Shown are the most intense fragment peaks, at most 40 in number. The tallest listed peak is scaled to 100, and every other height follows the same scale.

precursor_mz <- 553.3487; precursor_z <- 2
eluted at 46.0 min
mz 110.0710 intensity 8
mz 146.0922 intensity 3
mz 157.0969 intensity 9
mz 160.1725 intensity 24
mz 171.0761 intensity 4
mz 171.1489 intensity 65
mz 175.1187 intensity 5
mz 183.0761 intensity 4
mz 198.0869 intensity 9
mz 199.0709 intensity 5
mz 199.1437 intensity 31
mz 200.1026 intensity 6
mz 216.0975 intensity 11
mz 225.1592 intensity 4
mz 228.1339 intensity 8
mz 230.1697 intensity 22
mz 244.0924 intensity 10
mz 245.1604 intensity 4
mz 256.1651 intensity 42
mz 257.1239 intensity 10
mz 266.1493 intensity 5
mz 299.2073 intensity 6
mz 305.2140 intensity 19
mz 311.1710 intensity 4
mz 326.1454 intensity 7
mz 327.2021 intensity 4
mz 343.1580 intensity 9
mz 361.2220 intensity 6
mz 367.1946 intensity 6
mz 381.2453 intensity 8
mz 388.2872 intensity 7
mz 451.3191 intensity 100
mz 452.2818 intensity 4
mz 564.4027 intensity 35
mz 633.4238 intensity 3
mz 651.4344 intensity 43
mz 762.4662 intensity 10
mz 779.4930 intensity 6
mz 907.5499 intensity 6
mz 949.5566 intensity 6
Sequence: VVGAQSLK(+304.21)
Probability correct: 99%
Other candidates: none
Modified residues: a TMTpro tag on K8 | Molecular formula: C43[13C]7H89N11[15N]2O14 | Monoisotopic mass: 1104.6827 Da | Precursor error: +0.1 ppm | Share of listed intensity explained: 75% | Neutral mass: 1104.683 Da | Stretches of unproven order: none
Identified fragments:
mz 110.0710 intensity 8 <unknown>
mz 146.0922 intensity 3 <unknown>
mz 157.0969 intensity 9 <internal-VG>
mz 160.1725 intensity 24 <unknown>
mz 171.0761 intensity 4 <unknown>
mz 171.1489 intensity 65 <a2>
mz 175.1187 intensity 5 <unknown>
mz 183.0761 intensity 4 <unknown>
mz 198.0869 intensity 9 <internal-QS-H2O>
mz 199.0709 intensity 5 <unknown>
mz 199.1437 intensity 31 <b2>
mz 200.1026 intensity 6 <internal-AQ>
mz 216.0975 intensity 11 <internal-QS>
mz 225.1592 intensity 4 <unknown>
mz 228.1339 intensity 8 <internal-VGA>
mz 230.1697 intensity 22 <unknown>
mz 244.0924 intensity 10 <unknown>
mz 245.1604 intensity 4 <unknown>
mz 256.1651 intensity 42 <b3>
mz 257.1239 intensity 10 <internal-GAQ>
mz 266.1493 intensity 5 <unknown>
mz 299.2073 intensity 6 <a4>
mz 305.2140 intensity 19 <cleaved tag>
mz 311.1710 intensity 4 <unknown>
mz 326.1454 intensity 7 <unknown>
mz 327.2021 intensity 4 <b4>
mz 343.1580 intensity 9 <unknown>
mz 361.2220 intensity 6 <unknown>
mz 367.1946 intensity 6 <unknown>
mz 381.2453 intensity 8 <y4-H2O(2+)>
mz 388.2872 intensity 7 <unknown>
mz 451.3191 intensity 100 <y1>
mz 452.2818 intensity 4 <unknown>
mz 564.4027 intensity 35 <y2>
mz 633.4238 intensity 3 <y3-H2O>
mz 651.4344 intensity 43 <y3>
mz 762.4662 intensity 10 <y4-NH3>
mz 779.4930 intensity 6 <y4>
mz 907.5499 intensity 6 <y6>
mz 949.5566 intensity 6 <unknown>

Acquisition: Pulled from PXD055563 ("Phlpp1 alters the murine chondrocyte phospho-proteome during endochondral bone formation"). Derived from Mus musculus. Sample details: material: chondrocytes; extract: total protein (unenriched); fraction: 04. Digestion enzyme: trypsin. Spectrometer: Orbitrap Fusion Lumos.